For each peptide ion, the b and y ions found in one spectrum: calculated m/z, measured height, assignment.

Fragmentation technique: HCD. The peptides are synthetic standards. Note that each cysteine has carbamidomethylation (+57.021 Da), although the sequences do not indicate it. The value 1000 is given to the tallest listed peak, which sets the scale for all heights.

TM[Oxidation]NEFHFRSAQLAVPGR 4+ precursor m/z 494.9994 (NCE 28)
165.100 193 "y_3++"
175.119 80 "y_1"
214.634 22 "y_4++"
232.140 37 "y_2"
249.090 38 "b_2"
306.695 4 "y_6++"
329.193 1000 "y_3"
363.133 6 "b_3"
388.655 9 "b_6++"
428.262 256 "y_4"
455.872 191 "b_11+++"
492.176 27 "b_4"
493.566 89 "b_12+++"
495.941 40 "y_13+++"
499.299 196 "y_5"
517.245 43 "b_13+++"
527.809 12 "y_10++"
538.955 8 "y_14+++"
540.240 3 "b_8++"
576.969 133 "y_15+++"
583.756 7 "b_9++"
601.344 90 "y_11++"
612.383 48 "y_6"
619.275 45 "b_10++"
625.981 130 "y_16+++"
639.244 7 "b_5"
683.304 576 "b_11++"
739.846 338 "b_12++"
775.364 292 "b_13++"
807.929 7 "y_14++"
824.899 12 "b_14++"
864.950 3 "y_15++"
923.372 3 "b_7"
1237.542 5 "b_10"

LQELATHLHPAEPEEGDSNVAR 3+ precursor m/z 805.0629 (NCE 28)
175.119 149 "y_1"
242.150 1000 "b_2"
371.193 540 "b_3"
484.277 144 "b_4"
522.285 131 "b_9++"
537.247 748 "y_10++"
546.299 292 "y_5"
570.812 59 "b_10++"
606.330 186 "b_11++"
670.852 713 "b_12++"
685.813 875 "y_13++"
718.348 338 "y_7"
754.342 184 "y_14++"
847.390 237 "y_8"
848.420 141 "b_15++"
876.931 155 "b_16++"
879.414 182 "y_16++"
906.504 175 "b_8"
929.938 294 "y_17++"
934.445 57 "b_17++"
965.456 479 "y_18++"
976.433 78 "y_9"
1021.998 471 "y_19++"
1043.563 511 "b_9"
1073.486 870 "y_10"
1086.519 952 "y_20++"
1202.528 213 "y_11"
1273.566 89 "y_12"
1340.696 178 "b_12"
1370.618 476 "y_13"

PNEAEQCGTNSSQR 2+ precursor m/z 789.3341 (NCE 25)
175.119 189 "y_1"
212.103 600 "b_2"
303.178 117 "y_2"
341.146 821 "b_3"
390.210 231 "y_3"
412.183 616 "b_4"
477.242 300 "y_4"
519.225 42 "y_9++"
541.225 612 "b_5"
591.284 292 "y_5"
619.265 24 "y_11++"
669.284 370 "b_6"
683.786 115 "y_12++"
692.332 129 "y_6"
740.808 215 "y_13++"
749.354 754 "y_7"
829.315 252 "b_7"
886.336 36 "b_8"
909.384 1000 "y_8"
987.384 83 "b_9"
1037.443 823 "y_9"
1101.427 90 "b_10"
1166.485 607 "y_10"
1188.459 43 "b_11"
1237.523 528 "y_11"
1366.565 312 "y_12"
1403.549 57 "b_13"
1480.608 72 "y_13"

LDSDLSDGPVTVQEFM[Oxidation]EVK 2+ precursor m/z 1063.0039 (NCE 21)
147.113 567 "y_1"
229.118 295 "b_2"
246.181 367 "y_2"
316.150 176 "b_3"
375.224 235 "y_3"
431.177 857 "b_4"
522.259 276 "y_4"
544.261 922 "b_5"
631.293 351 "b_6"
669.328 339 "y_5"
746.320 1000 "b_7"
798.370 298 "y_6"
803.342 538 "b_8"
999.463 713 "b_10"
1025.497 560 "y_8"
1126.545 799 "y_9"
1199.579 265 "b_12"
1322.666 528 "y_11"
1379.688 804 "y_12"
1494.714 354 "y_13"
1581.746 323 "y_14"

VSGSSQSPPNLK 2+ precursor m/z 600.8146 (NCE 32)
147.113 96 "y_1"
187.108 217 "b_2"
244.129 34 "b_3"
260.197 79 "y_2"
331.161 39 "b_4"
374.240 39 "y_3"
392.222 16 "y_7++"
435.738 14 "y_8++"
471.293 165 "y_4"
479.254 9 "y_9++"
507.764 9 "y_10++"
546.252 22 "b_6"
568.345 1000 "y_5"
633.284 27 "b_7"
655.377 477 "y_6"
730.337 7 "b_8"
783.436 58 "y_7"
870.468 205 "y_8"
941.432 14 "b_10"
957.500 82 "y_9"
1014.521 296 "y_10"
1054.516 8 "b_11"
1101.553 232 "y_11"

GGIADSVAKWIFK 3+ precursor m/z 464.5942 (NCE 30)
115.050 65 "b_2"
147.113 121 "y_1"
228.134 62 "b_3"
294.181 147 "y_2"
299.171 8 "b_4"
396.742 33 "y_6++"
407.265 36 "y_3"
446.276 52 "y_7++"
489.792 257 "y_8++"
547.306 246 "y_9++"
582.824 1000 "y_10++"
593.345 96 "y_4"
639.366 71 "y_11++"
721.440 83 "y_5"
792.477 238 "y_6"
891.545 52 "y_7"
978.577 61 "y_8"
1093.604 27 "y_9"
1164.641 17 "y_10"

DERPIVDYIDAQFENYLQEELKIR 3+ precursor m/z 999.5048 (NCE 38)
175.119 245 "y_1"
288.203 134 "y_2"
401.178 159 "b_3"
416.298 119 "y_3"
494.740 110 "b_8++"
514.809 50 "y_8++"
529.382 242 "y_4"
608.796 89 "b_10++"
611.315 139 "b_5"
658.425 158 "y_5"
710.383 389 "b_6"
787.467 339 "y_6"
825.410 1000 "b_7"
915.526 480 "y_7"
988.473 604 "b_8"
1028.610 560 "y_8"
1101.557 327 "b_9"
1191.673 229 "y_9"
1216.584 673 "b_10"
1287.622 186 "b_11"
1305.716 294 "y_10"
1415.680 208 "b_12"
1434.759 191 "y_11"
1581.827 188 "y_12"

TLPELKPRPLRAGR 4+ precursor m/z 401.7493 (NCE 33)
175.119 142 "y_1"
215.139 127 "b_2"
232.140 8 "y_2"
303.178 25 "y_3"
335.211 37 "y_6++"
350.893 23 "y_9+++"
388.588 287 "y_10+++"
431.602 310 "y_11+++"
458.286 136 "b_12+++"
461.788 137 "y_8++"
463.953 1000 "y_12+++"
525.836 75 "y_9++"
582.378 174 "y_10++"
646.899 185 "y_11++"
669.415 21 "y_6"

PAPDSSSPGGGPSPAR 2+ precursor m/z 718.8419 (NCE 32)
169.097 149 "b_2"
175.119 22 "y_1"
266.150 7 "b_3"
343.209 33 "y_3"
381.177 31 "b_4"
398.209 27 "y_9++"
430.241 6 "y_4"
441.725 10 "y_10++"
468.209 18 "b_5"
527.294 27 "y_5"
528.757 5 "y_12++"
555.241 10 "b_6"
584.315 28 "y_6"
634.797 1000 "y_14++"
641.337 22 "y_7"
642.273 26 "b_7"
670.315 119 "y_15++"
698.358 36 "y_8"
795.411 497 "y_9"
882.443 114 "y_10"
969.475 88 "y_11"
1056.507 121 "y_12"
1094.475 7 "b_13"
1171.534 75 "y_13"
1268.587 192 "y_14"
1339.624 22 "y_15"

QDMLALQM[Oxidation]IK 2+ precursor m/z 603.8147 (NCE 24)
147.113 177 "y_1"
244.093 254 "b_2"
260.197 54 "y_2"
375.133 257 "b_3"
407.232 150 "y_3"
416.752 31 "y_7++"
488.217 99 "b_4"
535.291 349 "y_4"
559.254 43 "b_5"
648.375 569 "y_5"
719.412 1000 "y_6"
832.496 332 "y_7"
963.537 245 "y_8"
1078.563 79 "y_9"

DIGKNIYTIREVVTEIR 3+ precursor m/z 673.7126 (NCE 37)
144.605 5 "y_2++"
175.119 269 "y_1"
229.118 104 "b_2"
286.140 20 "b_3"
288.203 652 "y_2"
414.235 19 "b_4"
417.246 16 "y_3"
501.291 39 "y_8++"
518.293 45 "y_4"
528.278 49 "b_5"
557.833 44 "y_9++"
587.833 10 "b_10++"
608.356 108 "y_10++"
617.362 61 "y_5"
641.362 23 "b_6"
652.354 7 "b_11++"
689.888 440 "y_11++"
701.888 8 "b_12++"
716.430 44 "y_6"
746.430 353 "y_12++"
751.422 30 "b_13++"
801.946 7 "b_14++"
803.452 1000 "y_13++"
845.473 70 "y_7"
866.467 13 "b_15++"
867.499 119 "y_14++"
896.010 824 "y_15++"

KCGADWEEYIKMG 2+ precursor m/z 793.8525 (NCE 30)
207.080 137 "y_2"
289.133 147 "b_2"
335.175 1000 "y_3"
346.154 16 "b_3"
417.191 63 "b_4"
448.259 128 "y_4"
488.695 115 "b_8++"
532.218 246 "b_5"
570.227 76 "b_9++"
611.322 73 "y_5"
690.816 55 "b_11++"
740.365 66 "y_6"
756.336 430 "b_12++"
847.340 193 "b_7"
869.407 38 "y_7"
976.383 515 "b_8"
1055.487 68 "y_8"
1139.446 653 "b_9"
1170.514 38 "y_9"
1252.530 705 "b_10"
1298.572 61 "y_11"
1380.625 29 "b_11"
1458.603 41 "y_12"

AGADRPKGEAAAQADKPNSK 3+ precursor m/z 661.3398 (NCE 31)
129.066 215 "b_2"
200.103 208 "b_3"
441.725 245 "b_9++"
444.233 248 "y_8++"
445.241 678 "y_4"
471.231 283 "b_5"
477.244 464 "b_10++"
479.751 227 "y_9++"
512.762 466 "b_11++"
548.281 515 "b_12++"
573.336 771 "y_5"
612.310 490 "b_13++"
688.362 446 "y_6"
696.379 191 "b_7"
705.342 617 "b_15++"
759.400 1000 "y_7"
769.390 216 "b_16++"
882.443 178 "b_9"
887.458 493 "y_8"
953.480 221 "b_10"
958.495 369 "y_9"
1095.554 355 "b_12"